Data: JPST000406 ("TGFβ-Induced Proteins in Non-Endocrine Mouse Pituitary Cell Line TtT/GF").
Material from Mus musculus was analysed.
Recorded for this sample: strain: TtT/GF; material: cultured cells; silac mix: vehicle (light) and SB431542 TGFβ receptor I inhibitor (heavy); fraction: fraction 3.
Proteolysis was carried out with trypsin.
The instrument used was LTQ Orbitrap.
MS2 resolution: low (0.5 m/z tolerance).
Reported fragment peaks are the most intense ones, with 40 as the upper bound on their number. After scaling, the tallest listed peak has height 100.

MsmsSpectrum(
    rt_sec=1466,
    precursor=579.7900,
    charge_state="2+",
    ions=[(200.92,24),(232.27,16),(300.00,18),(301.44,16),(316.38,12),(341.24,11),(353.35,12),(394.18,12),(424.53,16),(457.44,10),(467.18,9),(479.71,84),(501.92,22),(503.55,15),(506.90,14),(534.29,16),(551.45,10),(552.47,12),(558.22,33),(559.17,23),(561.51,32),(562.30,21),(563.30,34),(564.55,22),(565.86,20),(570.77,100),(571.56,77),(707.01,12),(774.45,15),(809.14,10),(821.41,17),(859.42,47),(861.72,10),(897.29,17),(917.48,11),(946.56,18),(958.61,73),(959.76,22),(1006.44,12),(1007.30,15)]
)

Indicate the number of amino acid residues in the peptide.
It has 10 residues.

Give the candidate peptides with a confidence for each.
SLVDYENANK(+6)
ID confidence: firm, 98%

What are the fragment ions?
{"570.77": "p-18^2", "479.71": "y8^2", "958.61": "y8", "859.42": "y7", "200.92": "b2", "959.76": "y8 M+1", "300.00": "b3", "821.41": "b7", "1006.44": "b9"}

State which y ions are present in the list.
y7 and y8.